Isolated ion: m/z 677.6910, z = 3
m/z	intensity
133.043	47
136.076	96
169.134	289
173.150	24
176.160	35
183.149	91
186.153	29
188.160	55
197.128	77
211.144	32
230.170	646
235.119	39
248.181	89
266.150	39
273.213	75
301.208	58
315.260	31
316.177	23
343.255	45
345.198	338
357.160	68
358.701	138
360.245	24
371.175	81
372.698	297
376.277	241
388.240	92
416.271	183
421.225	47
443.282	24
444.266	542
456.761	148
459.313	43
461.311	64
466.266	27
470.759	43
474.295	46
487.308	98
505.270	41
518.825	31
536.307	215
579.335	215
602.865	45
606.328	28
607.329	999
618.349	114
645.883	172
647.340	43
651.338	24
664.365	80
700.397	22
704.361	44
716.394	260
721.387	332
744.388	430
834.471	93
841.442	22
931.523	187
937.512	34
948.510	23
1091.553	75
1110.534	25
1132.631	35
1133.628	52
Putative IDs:
* [+229.1629]-DVYHPVC[+57.0215]PLGQC[+57.0215]K[+229.1629], probability 99%
Modified residues: a TMT 6/10/11-plex tag on the N-terminus, carbamidomethylation on C7, carbamidomethylation on C12 and a TMT 6/10/11-plex tag on K13
Monoisotopic mass: 2030.0483 Da
Precursor error: +1.4 ppm
Explained intensity: 77%
Bonds covered: 12 of 12
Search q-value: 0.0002
Source protein: Diacylglycerol kinase (Dgkh, D3ZSZ6)
Organism: Rattus norvegicus
Measured neutral mass: 2030.051 Da
Order not shown by the fragments: none
Assignments:
y1: 376.277
y2: 536.307
y3: 664.365
y4: 721.387
y5: 834.471
y6: 931.523
y6(2+): 466.266
y7: 1091.553
b1: 345.198
b2: 444.266
b3: 607.329
b4: 744.388
b4(2+): 372.698
b5: 841.442
b5(2+): 421.225
b6(2+): 470.759
y3-NH3: 647.340
y4-NH3: 704.361
a2: 416.271
a3: 579.335
a4: 716.394
PV-CO internal: 169.134
PL-CO internal: 183.149
PV internal: 197.128
PL internal: 211.144
HP internal: 235.119
PVC[+57.0215] internal: 357.160
C[+57.0215]PL internal: 371.175
imm C(cam): 133.043
imm Y: 136.076
tag ion: 230.170

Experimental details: Sample origin: Rattus norvegicus. Conditions of this sample: material: whole brain. The protein sample was treated with trypsin for digestion. Instrument and fragmentation method: Orbitrap Fusion, HCD.